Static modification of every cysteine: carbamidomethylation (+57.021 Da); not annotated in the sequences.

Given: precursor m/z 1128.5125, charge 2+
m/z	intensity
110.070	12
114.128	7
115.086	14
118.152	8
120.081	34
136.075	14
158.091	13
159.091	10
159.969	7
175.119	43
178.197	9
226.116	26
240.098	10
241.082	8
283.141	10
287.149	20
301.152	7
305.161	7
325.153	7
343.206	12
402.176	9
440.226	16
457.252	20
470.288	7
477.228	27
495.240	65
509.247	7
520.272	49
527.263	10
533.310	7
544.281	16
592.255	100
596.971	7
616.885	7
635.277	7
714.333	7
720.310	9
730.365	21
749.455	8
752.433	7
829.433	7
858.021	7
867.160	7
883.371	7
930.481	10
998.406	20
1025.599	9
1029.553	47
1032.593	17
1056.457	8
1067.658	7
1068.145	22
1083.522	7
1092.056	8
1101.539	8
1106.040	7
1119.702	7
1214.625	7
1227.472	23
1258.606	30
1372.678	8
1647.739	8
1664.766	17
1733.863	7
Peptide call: [+43.0058]-MFRNQYDNDVTVWSPQGR
Confidence: 80%
Alternative assignments: nothing close
Precursor neutral mass: 2255.010 Da
Fragment matches: 120.081 [imm. F], 136.075 [imm. Y], 158.091 [y1-NH3+], 159.091 [imm. W], 175.119 [y1+], 283.141 [internal-PQG], 440.226 [y4-NH3+], 457.252 [y4+], 527.263 [y5-NH3+], 544.281 [y5+], 592.255 [b4+], 730.365 [y6+], 829.433 [y7+], 883.371 [b6+], 930.481 [y8+], 998.406 [b7+], 1029.553 [y9+], 1227.472 [b9+], 1258.606 [y11+], 1647.739 [y14-NH3+], 1664.766 [y14+]

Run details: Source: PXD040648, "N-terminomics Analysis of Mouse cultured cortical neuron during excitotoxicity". The specimen is from Mus musculus. Recorded for this sample: strain: C57BL/6; material: primary cortical neurons (embryonic, 7 days in vitro); medium: neurobasal medium with B27; extract: N-terminal peptide enrichment (TAILS); fraction: fraction 1. Protease used: trypsin. The spectra come from LTQ Orbitrap, and fragmentation was by HCD.